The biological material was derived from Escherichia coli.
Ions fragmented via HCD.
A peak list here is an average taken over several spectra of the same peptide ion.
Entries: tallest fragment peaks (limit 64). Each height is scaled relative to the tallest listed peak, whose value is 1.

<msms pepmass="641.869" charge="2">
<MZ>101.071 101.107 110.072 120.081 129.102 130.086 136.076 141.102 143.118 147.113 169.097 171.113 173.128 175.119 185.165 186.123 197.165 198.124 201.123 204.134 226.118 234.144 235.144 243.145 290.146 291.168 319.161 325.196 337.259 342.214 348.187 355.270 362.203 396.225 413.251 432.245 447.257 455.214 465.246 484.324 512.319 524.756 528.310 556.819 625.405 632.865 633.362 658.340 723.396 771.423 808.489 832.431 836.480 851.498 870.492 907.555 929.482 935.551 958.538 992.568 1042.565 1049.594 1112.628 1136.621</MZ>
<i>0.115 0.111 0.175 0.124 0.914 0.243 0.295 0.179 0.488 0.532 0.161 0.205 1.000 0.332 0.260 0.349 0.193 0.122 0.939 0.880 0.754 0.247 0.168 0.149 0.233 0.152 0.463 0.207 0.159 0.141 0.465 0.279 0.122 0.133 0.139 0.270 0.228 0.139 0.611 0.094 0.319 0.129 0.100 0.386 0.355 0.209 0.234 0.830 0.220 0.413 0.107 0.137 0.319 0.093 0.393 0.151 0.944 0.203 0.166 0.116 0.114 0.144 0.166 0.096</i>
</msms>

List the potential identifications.
PARPMVAIVGGSK
Posterior probability: 99%

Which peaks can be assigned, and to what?
Imm-K (101.107), y1-18 (129.102), y1-17 (130.086), a2 (141.102), y1 (147.113), b2 (169.097), y2 (234.144), y3 (291.168), b3 (325.196), y4 (348.187), b7^2 (362.203), y5 (447.257), precursor-18^2 (632.865), precursor-17^2 (633.362), b7 (723.396), a8 (808.489), b8 (836.480), a9 (907.555), b9 (935.551), y10 (958.538), b10 (992.568), b11 (1049.594), b12 (1136.621)